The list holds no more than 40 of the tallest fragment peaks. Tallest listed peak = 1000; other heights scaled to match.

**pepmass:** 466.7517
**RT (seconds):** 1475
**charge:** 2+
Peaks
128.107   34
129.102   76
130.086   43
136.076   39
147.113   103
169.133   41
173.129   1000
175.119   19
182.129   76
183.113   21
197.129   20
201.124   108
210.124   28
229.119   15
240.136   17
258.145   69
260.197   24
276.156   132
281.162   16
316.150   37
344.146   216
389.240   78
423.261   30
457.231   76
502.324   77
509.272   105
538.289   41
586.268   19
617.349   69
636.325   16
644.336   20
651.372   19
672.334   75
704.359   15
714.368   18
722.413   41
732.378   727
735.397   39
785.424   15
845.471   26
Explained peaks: 129.102 [y1-H2O]; 130.086 [y1-NH3]; 147.113 [y1]; 173.129 [a2]; 183.113 [b2-H2O]; 201.124 [b2]; 229.119 [internal ID]; 258.145 [y2-H2O]; 276.156 [y2]; 316.150 [b3]; 344.146 [internal IDD]; 389.240 [y3]; 457.231 [internal IDDL]; 502.324 [y4]; 617.349 [y5]; 714.368 [y6-H2O]; 732.378 [y6]
Candidates: {"SIDDLIEK": 0.99}
Modifications: none
Calculated monoisotopic mass: 931.4862 Da
Bond coverage: 6 of 7
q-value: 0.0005
From protein: Molybdenum cofactor biosynthesis protein:MoeA N-terminal region, domain I and II:MoeA C-terminal, domain IV (MMP0545, Q6LZS8)
Protein's organism: Methanococcus maripaludis

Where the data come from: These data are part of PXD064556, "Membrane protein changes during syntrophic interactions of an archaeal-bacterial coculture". Organisms in this study: Nitratidesulfovibrio vulgaris str. Hildenborough and Methanococcus maripaludis S2. Conditions of this sample: treatment: monoculture; material: whole cells; medium: CCMA medium, anaerobic, 37 °C; time: stationary phase. Proteins were proteolysed with trypsin. Tandem mass spectra were obtained on Orbitrap Exploris 480 by means of HCD fragmentation.